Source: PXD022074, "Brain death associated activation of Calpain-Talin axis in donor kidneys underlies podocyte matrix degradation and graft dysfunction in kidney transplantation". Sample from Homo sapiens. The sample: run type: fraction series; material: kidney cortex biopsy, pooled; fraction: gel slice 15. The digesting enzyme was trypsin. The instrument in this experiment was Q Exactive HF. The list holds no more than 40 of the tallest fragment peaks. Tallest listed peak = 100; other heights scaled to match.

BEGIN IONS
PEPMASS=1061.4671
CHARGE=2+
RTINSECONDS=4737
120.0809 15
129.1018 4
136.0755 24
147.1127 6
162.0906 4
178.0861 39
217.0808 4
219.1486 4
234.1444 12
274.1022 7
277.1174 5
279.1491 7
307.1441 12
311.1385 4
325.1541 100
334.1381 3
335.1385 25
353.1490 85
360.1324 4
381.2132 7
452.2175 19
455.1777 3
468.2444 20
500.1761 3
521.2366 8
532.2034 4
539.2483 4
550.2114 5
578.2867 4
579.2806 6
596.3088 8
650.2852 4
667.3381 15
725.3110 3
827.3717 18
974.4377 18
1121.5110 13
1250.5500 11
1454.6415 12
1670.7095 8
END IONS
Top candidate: (ac)-YFVSEGFEFFC(cam)AQSFSK
Reliability: likely, 80%
Neutral mass: 2120.920 Da
Annotated peaks:
| m/z | ion |
|---|---|
| 325.1541 | a2 |
| 353.1490 | b2 |
| 178.0861 | a1 |
| 335.1385 | b2-H2O |
| 136.0755 | Imm-Y |
| 468.2444 | y4 |
| 452.2175 | b3 |
| 827.3717 | y7 |
| 974.4377 | y8 |
| 667.3381 | y6 |
| 120.0809 | Imm-F |
| 1121.5110 | y9 |
| 1454.6415 | y12 |
| 234.1444 | y2 |
| 1250.5500 | y10 |
| 1670.7095 | y14 |
| 521.2366 | b4-H2O |
| 596.3088 | y5 |
| 274.1022 | SEG internal |
| 381.2132 | y3 |
| 579.2806 | y5-NH3 |
| 147.1127 | y1 |
| 277.1174 | FE internal |
| 129.1018 | y1-H2O |
| 217.0808 | SE internal |
| 650.2852 | b5-H2O |
| 360.1324 | C(cam)AQ internal |
| 578.2867 | y5-H2O |
| 539.2483 | b4 |
| 725.3110 | b6 |
| 455.1777 | FFC(cam) internal |
| 334.1381 | EGF internal |